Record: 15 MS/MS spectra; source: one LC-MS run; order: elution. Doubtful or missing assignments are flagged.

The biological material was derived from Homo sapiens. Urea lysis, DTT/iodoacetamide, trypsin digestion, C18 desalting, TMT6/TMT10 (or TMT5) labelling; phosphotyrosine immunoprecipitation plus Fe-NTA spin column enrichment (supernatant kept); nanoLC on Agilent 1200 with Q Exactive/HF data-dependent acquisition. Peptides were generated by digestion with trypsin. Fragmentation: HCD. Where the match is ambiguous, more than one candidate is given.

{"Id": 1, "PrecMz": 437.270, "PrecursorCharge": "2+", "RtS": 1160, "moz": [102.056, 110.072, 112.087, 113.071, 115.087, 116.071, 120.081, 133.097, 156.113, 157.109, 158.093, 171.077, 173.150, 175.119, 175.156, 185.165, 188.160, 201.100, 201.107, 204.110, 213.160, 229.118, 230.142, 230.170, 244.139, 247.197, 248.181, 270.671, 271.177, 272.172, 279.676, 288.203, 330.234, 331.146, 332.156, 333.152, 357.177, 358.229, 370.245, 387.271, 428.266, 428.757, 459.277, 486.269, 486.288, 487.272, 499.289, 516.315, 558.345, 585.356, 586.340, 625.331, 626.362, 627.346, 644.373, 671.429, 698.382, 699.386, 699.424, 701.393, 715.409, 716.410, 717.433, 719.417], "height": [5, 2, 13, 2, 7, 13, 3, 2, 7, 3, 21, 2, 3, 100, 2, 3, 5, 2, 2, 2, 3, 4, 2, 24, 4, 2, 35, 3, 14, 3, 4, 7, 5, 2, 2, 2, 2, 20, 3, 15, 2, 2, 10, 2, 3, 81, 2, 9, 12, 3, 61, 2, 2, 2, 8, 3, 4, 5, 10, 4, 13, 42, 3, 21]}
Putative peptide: no confident match
Measured neutral mass: 872.525 Da

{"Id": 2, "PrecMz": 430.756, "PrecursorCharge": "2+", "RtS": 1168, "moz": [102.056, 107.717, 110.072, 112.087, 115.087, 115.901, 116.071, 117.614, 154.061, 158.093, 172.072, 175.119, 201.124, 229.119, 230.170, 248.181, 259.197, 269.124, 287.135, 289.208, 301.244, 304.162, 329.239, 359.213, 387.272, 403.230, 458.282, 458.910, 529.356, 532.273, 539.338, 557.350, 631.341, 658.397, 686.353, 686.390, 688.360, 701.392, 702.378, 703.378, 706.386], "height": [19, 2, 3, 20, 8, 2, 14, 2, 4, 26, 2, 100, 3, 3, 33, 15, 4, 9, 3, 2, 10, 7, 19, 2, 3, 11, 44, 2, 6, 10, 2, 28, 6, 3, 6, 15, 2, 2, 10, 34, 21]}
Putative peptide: unknown
Measured neutral mass: 859.497 Da

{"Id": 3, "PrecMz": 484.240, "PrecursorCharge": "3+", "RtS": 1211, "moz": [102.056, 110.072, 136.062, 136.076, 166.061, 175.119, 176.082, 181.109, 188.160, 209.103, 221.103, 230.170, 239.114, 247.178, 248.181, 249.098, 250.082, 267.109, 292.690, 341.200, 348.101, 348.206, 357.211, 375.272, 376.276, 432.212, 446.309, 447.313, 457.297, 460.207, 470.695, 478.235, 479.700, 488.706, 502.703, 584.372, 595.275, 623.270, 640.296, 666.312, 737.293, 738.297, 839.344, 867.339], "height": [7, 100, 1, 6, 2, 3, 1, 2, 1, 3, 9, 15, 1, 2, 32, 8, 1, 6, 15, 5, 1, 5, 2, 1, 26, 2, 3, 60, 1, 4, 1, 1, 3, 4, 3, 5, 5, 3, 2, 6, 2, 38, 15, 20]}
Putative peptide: no confident match
Measured neutral mass: 1449.698 Da

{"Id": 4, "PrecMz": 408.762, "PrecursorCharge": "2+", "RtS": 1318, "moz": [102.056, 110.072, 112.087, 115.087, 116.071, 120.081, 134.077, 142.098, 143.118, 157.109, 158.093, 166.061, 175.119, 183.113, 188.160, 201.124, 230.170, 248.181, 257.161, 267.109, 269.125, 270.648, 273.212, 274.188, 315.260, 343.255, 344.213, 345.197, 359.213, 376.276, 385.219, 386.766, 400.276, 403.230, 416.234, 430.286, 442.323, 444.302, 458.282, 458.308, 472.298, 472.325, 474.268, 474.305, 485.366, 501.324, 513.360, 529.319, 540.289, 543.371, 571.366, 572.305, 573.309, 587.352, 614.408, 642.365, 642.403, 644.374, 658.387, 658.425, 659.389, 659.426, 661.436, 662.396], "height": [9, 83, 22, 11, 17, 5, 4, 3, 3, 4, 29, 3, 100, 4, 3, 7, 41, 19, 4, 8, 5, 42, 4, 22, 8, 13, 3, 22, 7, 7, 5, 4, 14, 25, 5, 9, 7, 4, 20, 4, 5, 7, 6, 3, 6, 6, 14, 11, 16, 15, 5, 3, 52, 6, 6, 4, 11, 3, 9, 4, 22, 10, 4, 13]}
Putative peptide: unidentified
Measured neutral mass: 815.509 Da

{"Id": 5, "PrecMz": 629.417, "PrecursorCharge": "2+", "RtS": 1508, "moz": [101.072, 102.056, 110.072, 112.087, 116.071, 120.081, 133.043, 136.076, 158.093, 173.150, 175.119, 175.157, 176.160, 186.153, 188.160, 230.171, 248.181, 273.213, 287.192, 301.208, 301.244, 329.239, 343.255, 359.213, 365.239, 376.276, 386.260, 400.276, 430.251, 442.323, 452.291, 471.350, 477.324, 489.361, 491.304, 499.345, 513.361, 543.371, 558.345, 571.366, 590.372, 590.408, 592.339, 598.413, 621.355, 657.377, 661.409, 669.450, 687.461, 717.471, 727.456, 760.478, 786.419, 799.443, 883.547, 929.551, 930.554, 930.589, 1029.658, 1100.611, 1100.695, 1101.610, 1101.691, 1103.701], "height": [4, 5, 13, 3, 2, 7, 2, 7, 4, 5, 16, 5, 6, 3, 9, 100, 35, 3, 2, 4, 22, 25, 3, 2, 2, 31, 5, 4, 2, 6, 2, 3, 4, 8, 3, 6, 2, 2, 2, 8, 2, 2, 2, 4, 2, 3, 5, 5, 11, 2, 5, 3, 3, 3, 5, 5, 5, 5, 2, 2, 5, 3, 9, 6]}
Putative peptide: [TMT6plex]-VLEPTLK[TMT6plex] (probable)
Cleavages seen: 6 of 6
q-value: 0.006
Measured neutral mass: 1256.819 Da
Peak labels: imm(E) (102.056) | tag ion (230.171) | a1 (301.244) | b1 (329.239) | y1 (376.276) | b2 (442.323) | y2-H2O (471.350) | y2 (489.361) | a3 (543.371) | b3 (571.366) | y3 (590.408) | y4-H2O (669.450) | y4 (687.461)

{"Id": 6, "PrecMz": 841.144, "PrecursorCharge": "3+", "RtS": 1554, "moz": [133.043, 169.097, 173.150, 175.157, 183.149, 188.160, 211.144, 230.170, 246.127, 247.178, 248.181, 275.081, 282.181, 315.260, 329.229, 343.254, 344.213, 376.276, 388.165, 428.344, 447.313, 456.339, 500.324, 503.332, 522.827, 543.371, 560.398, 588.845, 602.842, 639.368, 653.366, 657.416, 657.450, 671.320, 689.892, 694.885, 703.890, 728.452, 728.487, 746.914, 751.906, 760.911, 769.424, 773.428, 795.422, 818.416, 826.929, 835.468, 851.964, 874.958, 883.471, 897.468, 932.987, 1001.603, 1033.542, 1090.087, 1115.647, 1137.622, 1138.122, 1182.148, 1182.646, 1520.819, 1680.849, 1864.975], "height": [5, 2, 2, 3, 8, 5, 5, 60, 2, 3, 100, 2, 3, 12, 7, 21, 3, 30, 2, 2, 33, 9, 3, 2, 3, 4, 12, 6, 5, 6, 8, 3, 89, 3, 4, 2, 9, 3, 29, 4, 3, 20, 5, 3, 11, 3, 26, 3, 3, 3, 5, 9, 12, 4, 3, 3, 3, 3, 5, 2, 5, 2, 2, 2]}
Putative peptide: [TMT6plex]-VQLEGHLARAVY[Phospho]FAPIAK[TMT6plex] (outside chance)
Measured neutral mass: 2520.410 Da
Peak labels: tag ion (230.170) | int API (282.181) | y4++ (329.229) | y1 (376.276) | y2 (447.313) | y3-NH3 (543.371) | y3 (560.398) | y4 (657.450) | y5 (728.487) | precursor-NH3+++ (835.468) | b13++ (897.468) | b14++ (932.987) | b14 (1864.975)

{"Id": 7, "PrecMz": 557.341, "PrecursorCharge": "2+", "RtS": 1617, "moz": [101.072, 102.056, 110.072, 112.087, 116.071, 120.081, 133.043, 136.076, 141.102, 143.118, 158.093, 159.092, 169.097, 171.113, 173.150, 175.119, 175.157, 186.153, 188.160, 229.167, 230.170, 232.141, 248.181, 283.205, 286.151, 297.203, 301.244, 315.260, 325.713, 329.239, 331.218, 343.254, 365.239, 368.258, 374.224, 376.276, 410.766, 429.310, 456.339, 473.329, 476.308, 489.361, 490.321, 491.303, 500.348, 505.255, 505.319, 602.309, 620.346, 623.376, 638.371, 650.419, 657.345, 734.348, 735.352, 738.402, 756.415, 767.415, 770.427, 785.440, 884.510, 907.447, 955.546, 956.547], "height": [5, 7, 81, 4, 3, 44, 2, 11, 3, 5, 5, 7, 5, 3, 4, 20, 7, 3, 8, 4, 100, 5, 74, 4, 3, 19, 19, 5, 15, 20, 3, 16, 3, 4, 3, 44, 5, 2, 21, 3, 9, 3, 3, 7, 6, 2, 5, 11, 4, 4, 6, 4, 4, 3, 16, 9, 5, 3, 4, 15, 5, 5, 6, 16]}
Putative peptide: unknown
Measured neutral mass: 1112.667 Da

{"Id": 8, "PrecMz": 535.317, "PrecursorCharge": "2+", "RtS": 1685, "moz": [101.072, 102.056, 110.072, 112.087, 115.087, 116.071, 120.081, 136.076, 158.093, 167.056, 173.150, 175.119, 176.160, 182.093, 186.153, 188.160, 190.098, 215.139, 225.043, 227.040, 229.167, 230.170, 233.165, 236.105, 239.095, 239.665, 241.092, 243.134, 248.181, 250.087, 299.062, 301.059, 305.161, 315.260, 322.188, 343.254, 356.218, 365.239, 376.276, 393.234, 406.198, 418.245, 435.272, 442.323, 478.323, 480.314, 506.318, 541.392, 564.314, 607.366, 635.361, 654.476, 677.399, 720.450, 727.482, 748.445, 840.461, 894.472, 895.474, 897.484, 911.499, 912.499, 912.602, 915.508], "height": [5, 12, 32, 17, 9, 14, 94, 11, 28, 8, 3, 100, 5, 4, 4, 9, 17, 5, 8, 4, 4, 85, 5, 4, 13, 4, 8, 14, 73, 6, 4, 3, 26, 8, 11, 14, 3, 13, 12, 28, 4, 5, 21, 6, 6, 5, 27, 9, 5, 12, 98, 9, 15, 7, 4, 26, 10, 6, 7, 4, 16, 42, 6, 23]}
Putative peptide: no confident match
Measured neutral mass: 1068.619 Da

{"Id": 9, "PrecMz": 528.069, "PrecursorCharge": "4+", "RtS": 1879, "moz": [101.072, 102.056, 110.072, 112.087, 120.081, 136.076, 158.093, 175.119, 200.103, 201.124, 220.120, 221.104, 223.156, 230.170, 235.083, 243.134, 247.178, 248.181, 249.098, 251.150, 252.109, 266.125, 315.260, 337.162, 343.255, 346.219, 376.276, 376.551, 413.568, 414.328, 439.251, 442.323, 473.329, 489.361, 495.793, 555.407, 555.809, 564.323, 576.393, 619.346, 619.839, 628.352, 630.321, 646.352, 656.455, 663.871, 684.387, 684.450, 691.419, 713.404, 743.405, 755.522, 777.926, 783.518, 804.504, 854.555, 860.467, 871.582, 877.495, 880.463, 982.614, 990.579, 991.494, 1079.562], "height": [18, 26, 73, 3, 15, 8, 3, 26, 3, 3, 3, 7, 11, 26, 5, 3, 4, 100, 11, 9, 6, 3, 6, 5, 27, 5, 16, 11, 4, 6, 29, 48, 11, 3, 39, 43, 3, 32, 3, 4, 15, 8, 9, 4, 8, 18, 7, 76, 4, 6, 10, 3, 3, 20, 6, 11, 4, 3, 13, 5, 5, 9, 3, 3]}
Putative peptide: [TMT6plex]-LVELAHQY[Phospho]K[TMT6plex]LK[TMT6plex] (uncertain); alternatively [TMT6plex]-LVLEAHQY[Phospho]K[TMT6plex]LK[TMT6plex] (outside chance)
Measured neutral mass: 2108.247 Da
Peak labels, assuming the first: imm(Q) (101.072) | imm(E) (102.056) | imm(H) (110.072) | imm(Y) (136.076) | tag ion (230.170) | a1 (315.260) | int AHQ (337.162) | b1 (343.255) | y1 (376.276) | a2 (414.328) | b2 (442.323) | y2 (489.361) | a4 (656.455) | b4 (684.450) | y7++ (713.404)

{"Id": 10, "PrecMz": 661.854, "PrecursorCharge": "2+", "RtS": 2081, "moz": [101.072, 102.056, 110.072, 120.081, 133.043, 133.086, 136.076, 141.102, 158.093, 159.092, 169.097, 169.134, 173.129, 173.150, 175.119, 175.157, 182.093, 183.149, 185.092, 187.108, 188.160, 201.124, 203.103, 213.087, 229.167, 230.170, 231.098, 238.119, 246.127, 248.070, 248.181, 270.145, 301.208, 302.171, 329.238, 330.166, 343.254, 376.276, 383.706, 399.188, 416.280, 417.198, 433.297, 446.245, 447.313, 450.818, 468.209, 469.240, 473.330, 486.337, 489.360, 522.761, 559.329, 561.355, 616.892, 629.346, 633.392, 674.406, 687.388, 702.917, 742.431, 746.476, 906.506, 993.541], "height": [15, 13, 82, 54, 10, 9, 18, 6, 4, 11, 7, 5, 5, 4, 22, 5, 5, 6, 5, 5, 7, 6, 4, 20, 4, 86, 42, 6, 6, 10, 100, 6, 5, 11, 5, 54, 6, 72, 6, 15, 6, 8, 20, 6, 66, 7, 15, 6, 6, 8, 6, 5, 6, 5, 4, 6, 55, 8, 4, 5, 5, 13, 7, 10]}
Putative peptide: not identified
Measured neutral mass: 1321.693 Da

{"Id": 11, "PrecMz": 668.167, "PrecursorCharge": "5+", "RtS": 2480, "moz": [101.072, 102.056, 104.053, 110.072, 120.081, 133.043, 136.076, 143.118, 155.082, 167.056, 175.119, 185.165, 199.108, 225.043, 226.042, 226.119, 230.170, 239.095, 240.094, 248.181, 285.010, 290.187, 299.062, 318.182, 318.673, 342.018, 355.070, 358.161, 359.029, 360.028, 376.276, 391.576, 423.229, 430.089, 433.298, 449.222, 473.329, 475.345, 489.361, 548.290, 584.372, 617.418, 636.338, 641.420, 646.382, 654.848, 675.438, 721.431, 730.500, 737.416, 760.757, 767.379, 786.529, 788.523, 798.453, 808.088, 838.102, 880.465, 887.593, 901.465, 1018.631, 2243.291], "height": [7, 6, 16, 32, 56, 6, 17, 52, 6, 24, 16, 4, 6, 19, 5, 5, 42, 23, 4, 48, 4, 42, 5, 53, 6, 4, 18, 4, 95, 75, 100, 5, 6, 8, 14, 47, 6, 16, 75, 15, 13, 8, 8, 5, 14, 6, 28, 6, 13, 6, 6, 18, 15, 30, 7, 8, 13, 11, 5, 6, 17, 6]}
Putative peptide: unidentified
Measured neutral mass: 3335.799 Da

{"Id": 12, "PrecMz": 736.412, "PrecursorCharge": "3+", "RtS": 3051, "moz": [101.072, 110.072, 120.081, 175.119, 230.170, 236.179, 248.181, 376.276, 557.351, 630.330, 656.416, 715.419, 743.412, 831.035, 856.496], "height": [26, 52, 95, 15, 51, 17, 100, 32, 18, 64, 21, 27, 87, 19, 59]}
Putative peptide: unassigned
Measured neutral mass: 2206.214 Da

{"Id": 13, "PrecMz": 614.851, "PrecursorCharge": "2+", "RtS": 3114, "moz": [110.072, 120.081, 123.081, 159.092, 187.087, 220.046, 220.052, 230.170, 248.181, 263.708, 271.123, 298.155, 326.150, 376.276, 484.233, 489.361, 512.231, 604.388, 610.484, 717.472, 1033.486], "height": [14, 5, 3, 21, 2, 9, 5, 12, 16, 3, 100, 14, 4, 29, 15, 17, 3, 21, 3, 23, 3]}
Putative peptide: [Acetyl]-M[Oxidation]QPPLDLK[TMT6plex] (uncertain)
Measured neutral mass: 1227.687 Da
Peak labels: tag ion (230.170) | y1 (376.276) | y2 (489.361) | y3 (604.388) | y4 (717.472)

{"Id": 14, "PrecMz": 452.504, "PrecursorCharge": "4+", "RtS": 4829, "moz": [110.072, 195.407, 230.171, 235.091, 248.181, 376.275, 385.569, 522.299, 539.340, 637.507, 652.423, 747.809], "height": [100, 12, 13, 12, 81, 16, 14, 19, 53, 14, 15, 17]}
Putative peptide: not identified
Measured neutral mass: 1805.987 Da

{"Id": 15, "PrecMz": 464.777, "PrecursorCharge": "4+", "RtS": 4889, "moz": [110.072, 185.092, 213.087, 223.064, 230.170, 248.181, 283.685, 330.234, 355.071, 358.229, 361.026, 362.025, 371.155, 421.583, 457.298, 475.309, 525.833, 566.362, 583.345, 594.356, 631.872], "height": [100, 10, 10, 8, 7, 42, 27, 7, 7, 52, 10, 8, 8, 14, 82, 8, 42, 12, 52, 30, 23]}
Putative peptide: no reliable match
Measured neutral mass: 1855.079 Da